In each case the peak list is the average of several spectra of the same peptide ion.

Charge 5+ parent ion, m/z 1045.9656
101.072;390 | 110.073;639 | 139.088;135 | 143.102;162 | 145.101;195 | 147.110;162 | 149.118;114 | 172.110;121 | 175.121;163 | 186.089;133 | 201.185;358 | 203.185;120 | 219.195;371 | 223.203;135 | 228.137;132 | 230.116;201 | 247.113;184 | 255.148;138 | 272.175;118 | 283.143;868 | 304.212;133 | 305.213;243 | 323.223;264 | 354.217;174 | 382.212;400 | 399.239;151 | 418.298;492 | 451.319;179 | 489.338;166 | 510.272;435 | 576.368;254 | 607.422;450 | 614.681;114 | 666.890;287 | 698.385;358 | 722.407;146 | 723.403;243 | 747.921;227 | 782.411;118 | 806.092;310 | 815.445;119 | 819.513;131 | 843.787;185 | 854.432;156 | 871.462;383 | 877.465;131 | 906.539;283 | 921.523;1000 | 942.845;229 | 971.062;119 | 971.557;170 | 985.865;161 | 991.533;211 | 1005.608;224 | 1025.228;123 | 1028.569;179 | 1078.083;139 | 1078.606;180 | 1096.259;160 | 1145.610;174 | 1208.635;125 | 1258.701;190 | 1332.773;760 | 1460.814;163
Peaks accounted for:
* 175.121 = y1
* 607.422 = y2
* 304.212 = y2^2
* 819.513 = y4
* 906.539 = y5
* 1005.608 = y6
* 1332.773 = y9
* 666.890 = y9^2
* 1460.814 = y10
* 921.523 = y14^2
* 614.681 = y14^3
* 971.062 = y15^2
* 1028.569 = y16^2
* 418.298 = b1
* 489.338 = b2
* 576.368 = b3
* 1145.610 = b8
* 1258.701 = b9
* 698.385 = b10^2
* 747.921 = b11^2
* 782.411 = b18^3
* 1208.635 = b19^2
* 806.092 = b19^3
* 843.787 = b20^3
* 877.465 = b21^3
* 991.533 = b24^3
* 722.407 = y10-NH3^2
* 186.089 = internal GQ
* 228.137 = internal NL
* 230.116 = internal TQ
* 283.143 = internal PGQ
* 382.212 = internal VPGQ
* 510.272 = internal PGQVQ
* 101.072 = imm Q
* 110.073 = imm H
* 305.213 = whole tag
* 971.557 = y15^2 13C
Potential peptides:
  (itraq8)-IASPESQQIHVWNLNHEGALTLTQVVDVPGQVQPMVVSPDK(itraq8)R (0.99)
Modified residues: an iTRAQ 8-plex tag on the N-terminus and an iTRAQ 8-plex tag on K41
Theoretical neutral mass: 5224.7917 Da
Bonds covered: 22 of 41

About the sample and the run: Sample origin: Escherichia coli. Fragment ions were generated by HCD.